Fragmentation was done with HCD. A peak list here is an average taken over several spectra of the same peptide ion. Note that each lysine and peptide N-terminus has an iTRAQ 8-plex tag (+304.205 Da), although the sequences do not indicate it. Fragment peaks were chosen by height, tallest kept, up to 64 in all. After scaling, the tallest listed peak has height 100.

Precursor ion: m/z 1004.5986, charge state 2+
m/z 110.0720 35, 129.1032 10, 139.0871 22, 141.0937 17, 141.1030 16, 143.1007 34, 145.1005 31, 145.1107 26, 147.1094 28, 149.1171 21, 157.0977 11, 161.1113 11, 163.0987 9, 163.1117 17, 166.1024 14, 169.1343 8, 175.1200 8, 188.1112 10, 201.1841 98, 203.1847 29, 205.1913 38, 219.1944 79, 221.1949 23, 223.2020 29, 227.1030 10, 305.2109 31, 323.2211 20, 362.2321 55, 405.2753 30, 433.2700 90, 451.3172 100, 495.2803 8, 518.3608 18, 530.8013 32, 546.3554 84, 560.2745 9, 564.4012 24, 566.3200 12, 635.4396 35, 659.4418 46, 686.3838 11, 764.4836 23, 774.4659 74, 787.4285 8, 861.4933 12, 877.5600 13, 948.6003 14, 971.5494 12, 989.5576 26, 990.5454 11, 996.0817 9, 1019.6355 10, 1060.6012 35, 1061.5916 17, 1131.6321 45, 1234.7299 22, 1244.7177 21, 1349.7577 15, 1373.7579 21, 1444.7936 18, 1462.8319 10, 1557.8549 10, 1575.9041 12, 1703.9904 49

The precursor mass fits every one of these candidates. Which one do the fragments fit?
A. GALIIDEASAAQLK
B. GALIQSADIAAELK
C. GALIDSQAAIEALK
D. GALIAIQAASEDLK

GALIDSQAAIEALK, choice C. b and y ions matched in the spectrum: 11 for A, 15 for B, 23 for C and 11 for D.

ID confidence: 0.99
Fragment matches: y1 (451.3172); y2 (564.4012); y3 (635.4396); y4 (764.4836); y5 (877.5600); y6 (948.6003); y7 (1019.6355); y9 (1234.7299); y10 (1349.7577); y11 (1462.8319); y12 (1575.9041); b1 (362.2321); b2 (433.2700); b3 (546.3554); b4 (659.4418); b5 (774.4659); b6 (861.4933); b7 (989.5576); b8 (1060.6012); b9 (1131.6321); b10 (1244.7177); b11 (1373.7579); b12 (1444.7936); b7-H2O (971.5494); a2 (405.2753); a3 (518.3608); parent-NH3++ (996.0817); intact tag (305.2109); b7 iso1 (990.5454); b8 iso1 (1061.5916)